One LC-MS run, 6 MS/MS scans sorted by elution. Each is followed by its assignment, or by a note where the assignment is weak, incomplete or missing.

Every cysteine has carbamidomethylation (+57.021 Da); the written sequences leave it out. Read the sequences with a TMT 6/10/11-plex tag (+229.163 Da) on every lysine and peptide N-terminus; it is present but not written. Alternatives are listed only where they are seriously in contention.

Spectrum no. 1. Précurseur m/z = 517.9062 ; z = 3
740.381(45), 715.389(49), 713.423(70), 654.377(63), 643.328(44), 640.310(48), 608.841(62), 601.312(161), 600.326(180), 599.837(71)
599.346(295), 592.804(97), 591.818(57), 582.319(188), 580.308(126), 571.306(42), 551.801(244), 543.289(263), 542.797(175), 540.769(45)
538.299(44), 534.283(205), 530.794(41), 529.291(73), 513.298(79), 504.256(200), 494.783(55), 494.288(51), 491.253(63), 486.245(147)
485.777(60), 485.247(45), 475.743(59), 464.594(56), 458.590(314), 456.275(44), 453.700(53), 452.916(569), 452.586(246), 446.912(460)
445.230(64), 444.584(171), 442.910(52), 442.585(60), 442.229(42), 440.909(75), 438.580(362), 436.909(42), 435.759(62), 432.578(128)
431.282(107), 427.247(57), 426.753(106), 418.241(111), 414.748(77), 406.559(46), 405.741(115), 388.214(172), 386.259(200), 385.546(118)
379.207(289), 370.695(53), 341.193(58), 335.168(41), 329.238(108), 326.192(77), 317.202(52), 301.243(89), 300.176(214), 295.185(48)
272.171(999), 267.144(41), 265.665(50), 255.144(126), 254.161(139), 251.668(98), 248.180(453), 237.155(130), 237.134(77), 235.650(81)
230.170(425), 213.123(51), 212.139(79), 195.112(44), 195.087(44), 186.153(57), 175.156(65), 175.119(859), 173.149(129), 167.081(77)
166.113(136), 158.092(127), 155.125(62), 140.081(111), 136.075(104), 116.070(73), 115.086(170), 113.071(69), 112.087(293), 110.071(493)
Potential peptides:
- SRGS[+79.9663]PRYS[+79.9663]PR (almost certain)
Monoisotopic mass: 1550.6959 Da
Error: +0.6 ppm
Explained peaks:
mz,ion
175.119,y1
272.171,y2
317.202,b1
237.155,b2^2
265.665,b3^2
475.743,b6^2
158.092,y1-17
254.161,y2-18
255.144,y2-17
341.193,y3-98
504.256,y4-98
379.207,y6-98^2
456.275,b2-17
513.298,b3-17
599.346,b4-98
300.176,b4-98^2
426.753,b6-98^2
640.310,b9-98^2
485.247,parent-98^3
112.087,R-17 immonium
136.075,Y immonium
230.170,intact tag

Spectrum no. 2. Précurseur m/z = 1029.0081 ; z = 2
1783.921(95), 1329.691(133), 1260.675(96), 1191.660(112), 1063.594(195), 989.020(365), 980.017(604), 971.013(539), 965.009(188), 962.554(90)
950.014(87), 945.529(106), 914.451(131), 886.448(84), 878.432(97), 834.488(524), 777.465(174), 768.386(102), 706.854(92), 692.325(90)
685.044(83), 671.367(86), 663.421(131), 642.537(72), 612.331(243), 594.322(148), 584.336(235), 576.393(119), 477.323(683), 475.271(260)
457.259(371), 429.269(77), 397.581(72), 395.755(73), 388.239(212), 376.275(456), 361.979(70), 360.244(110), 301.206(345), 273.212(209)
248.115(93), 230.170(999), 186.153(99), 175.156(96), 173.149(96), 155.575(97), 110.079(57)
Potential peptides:
- ASSHSS[+79.9663]QTQGGGSVTK (highly likely)
- ASSHS[+79.9663]SQTQGGGSVTK (less likely)
The fragments leave the site open.
Monoisotopic mass: 2055.9992 Da
Error: +1.2 ppm
Explained peaks (best match):
mz,ion
376.275,y1
477.323,y2
576.393,y3
663.421,y4
777.465,y6
834.488,y7
962.554,y8
1063.594,y9
1191.660,y10
301.206,b1
388.239,b2
475.271,b3
612.331,b4
945.529,y8-17
1260.675,y11-98
457.259,b3-18
594.322,b4-18
768.386,b6-98
692.325,b13-98^2
273.212,a1
360.244,a2
584.336,a4
980.017,parent-98^2
230.170,intact tag

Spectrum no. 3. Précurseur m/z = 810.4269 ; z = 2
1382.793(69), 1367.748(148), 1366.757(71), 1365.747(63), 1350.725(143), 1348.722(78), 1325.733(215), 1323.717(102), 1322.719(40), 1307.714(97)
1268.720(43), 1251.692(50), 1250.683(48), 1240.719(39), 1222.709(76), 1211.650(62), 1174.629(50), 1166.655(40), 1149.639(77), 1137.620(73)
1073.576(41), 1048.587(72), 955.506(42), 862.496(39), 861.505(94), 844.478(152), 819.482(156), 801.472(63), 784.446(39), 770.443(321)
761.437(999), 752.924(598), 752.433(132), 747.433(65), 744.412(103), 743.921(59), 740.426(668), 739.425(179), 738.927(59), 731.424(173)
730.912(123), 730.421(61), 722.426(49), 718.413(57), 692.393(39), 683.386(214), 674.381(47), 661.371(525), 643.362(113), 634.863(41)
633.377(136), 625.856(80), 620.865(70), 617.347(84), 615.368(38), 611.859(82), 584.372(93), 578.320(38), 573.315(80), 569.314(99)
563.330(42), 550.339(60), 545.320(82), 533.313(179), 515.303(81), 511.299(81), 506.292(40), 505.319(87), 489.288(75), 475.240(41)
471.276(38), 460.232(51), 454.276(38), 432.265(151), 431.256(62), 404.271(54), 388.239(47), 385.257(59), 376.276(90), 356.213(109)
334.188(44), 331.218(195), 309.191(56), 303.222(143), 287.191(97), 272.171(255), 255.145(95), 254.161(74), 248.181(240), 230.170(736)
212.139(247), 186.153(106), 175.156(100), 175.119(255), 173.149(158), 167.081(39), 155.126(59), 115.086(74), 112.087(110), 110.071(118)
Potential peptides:
- TTTQPPRGS[+79.9663]IPR (almost certain)
Monoisotopic mass: 1618.8395 Da
Error: -0.2 ppm
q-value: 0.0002
Explained peaks:
mz,ion
175.119,y1
272.171,y2
385.257,y3
331.218,b1
432.265,b2
533.313,b3
661.371,b4
506.292,b7^2
254.161,y2-18
255.145,y2-17
454.276,y4-98
511.299,y5-98
861.505,y8-98
431.256,y8-98^2
515.303,b3-18
643.362,b4-18
1137.620,b9-98
569.314,b9-98^2
625.856,b10-98^2
674.381,b11-98^2
303.222,a1
404.271,a2
505.319,a3
633.377,a4
761.437,parent-98^2
112.087,R-17 immonium
230.170,intact tag

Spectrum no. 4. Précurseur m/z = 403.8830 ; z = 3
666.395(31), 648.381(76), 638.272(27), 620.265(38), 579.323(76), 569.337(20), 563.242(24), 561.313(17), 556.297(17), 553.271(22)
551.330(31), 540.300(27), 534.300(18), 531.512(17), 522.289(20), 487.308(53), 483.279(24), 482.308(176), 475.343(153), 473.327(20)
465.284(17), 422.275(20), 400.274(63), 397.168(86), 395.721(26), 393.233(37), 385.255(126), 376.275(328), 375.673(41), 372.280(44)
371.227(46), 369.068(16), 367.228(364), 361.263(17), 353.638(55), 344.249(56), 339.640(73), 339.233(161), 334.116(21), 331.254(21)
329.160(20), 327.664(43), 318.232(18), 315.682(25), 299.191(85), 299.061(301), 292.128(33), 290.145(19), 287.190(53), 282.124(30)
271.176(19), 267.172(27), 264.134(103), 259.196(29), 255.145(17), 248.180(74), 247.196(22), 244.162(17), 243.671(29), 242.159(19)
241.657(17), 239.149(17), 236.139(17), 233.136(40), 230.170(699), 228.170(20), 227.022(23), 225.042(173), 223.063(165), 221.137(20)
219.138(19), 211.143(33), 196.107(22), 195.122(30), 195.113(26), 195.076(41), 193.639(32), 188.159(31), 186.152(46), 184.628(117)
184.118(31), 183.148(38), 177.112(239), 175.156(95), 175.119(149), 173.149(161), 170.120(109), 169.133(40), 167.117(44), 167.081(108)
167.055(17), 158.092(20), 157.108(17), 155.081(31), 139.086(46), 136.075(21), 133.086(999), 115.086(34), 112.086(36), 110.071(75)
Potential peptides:
- HPPS[+79.9663]PPLR (almost certain)
Monoisotopic mass: 1208.6270 Da
Error: +0.1 ppm
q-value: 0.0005
Explained peaks:
mz,ion
175.119,y1
385.255,y3
482.308,y4
241.657,y4^2
367.228,b1
184.118,b1^2
157.108,y1-18
158.092,y1-17
271.176,y2-17
465.284,y4-17
551.330,y5-98
648.381,y6-98
315.682,b4-98^2
339.233,a1
371.227,parent-98^3
110.071,H immonium
112.086,R-17 immonium
230.170,intact tag

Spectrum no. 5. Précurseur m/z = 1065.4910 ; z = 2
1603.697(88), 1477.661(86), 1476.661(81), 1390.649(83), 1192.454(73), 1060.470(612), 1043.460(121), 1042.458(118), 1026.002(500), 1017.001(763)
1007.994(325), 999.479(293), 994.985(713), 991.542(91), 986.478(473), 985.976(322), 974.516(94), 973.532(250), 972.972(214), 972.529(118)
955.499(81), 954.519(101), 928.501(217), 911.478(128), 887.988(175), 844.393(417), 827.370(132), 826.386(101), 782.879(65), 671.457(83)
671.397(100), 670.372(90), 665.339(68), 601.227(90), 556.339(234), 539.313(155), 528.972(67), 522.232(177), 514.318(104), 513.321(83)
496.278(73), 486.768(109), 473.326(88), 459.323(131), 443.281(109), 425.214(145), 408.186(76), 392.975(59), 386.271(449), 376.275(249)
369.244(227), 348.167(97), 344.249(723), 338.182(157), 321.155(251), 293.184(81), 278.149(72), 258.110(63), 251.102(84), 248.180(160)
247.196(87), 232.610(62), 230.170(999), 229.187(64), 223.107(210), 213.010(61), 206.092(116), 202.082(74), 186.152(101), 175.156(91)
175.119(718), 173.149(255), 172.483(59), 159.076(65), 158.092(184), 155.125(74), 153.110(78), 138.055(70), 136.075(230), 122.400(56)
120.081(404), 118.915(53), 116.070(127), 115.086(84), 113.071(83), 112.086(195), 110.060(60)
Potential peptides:
- RTS[+79.9663]STLDSEGTFNSYR (more likely than not)
- RT[+79.9663]SSTLDSEGTFNSYR (less likely)
The fragments leave the site open.
Explained peaks (best match):
mz,ion
175.119,y1
338.182,y2
425.214,y3
844.393,y7
1060.470,y9
1476.661,y13
386.271,b1
158.092,y1-17
321.155,y2-17
408.186,y3-17
522.232,y4-17
826.386,y7-18
827.370,y7-17
1042.458,y9-18
556.339,b3-98
972.529,b7-98
459.323,a2
112.086,R-17 immonium
120.081,F immonium
136.075,Y immonium
230.170,intact tag
1043.460,y9-18 iso1
1477.661,y13 iso1

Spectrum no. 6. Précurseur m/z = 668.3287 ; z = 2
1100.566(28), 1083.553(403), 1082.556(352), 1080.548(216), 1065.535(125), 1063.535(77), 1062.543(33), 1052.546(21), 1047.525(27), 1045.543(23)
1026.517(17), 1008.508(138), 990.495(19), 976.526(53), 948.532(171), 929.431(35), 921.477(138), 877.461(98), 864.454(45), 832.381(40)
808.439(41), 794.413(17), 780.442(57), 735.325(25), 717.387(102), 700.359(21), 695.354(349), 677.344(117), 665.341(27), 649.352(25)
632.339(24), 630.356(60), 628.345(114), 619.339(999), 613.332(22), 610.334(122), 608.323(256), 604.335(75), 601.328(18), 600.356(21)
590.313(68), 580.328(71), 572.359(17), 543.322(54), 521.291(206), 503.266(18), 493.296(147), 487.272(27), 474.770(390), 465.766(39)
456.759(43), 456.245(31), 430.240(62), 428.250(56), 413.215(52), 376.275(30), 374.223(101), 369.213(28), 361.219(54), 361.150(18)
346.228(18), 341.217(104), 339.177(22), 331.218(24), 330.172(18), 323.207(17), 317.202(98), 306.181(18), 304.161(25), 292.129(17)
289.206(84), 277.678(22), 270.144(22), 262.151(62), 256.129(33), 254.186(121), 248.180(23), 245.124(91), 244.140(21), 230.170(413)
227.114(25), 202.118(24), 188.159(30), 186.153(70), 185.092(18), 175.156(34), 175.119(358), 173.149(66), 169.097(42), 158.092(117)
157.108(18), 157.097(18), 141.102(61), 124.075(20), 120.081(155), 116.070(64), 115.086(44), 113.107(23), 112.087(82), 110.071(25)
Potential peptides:
- SGFSSIS[+79.9663]VSR (almost certain)
Monoisotopic mass: 1334.6434 Da
Error: -0.4 ppm
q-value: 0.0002
Explained peaks:
mz,ion
175.119,y1
262.151,y2
361.219,y3
317.202,b1
374.223,b2
521.291,b3
608.323,b4
695.354,b5
808.439,b6
157.108,y1-18
158.092,y1-17
244.140,y2-18
245.124,y2-17
430.240,y4-98
543.322,y5-98
630.356,y6-98
717.387,y7-98
864.454,y8-98
921.477,y9-98
590.313,b4-18
677.344,b5-18
877.461,b7-98
976.526,b8-98
289.206,a1
346.228,a2
493.296,a3
580.328,a4
780.442,a6
619.339,parent-98^2
292.129,internal GFS
112.087,R-17 immonium
120.081,F immonium
230.170,intact tag

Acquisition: Organism of origin: Homo sapiens. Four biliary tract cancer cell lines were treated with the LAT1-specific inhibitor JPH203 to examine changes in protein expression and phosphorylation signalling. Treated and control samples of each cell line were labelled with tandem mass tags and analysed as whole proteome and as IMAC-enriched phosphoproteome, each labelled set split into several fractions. Cells treated with JPH203 for 1 day; proteins digested, TMT-labelled, phosphopeptides enriched by immobilized metal affinity chromatography (IMAC) or whole proteome analysed; fractionated; LC-MS/MS on Q Exactive with MS2-based TMT quantitation. Sample conditions: strain: HuCCT1; material: biliary tract cancer cells; extract: IMAC phosphopeptide enrichment. The protease here was trypsin. Measurements were performed with Q Exactive as the instrument.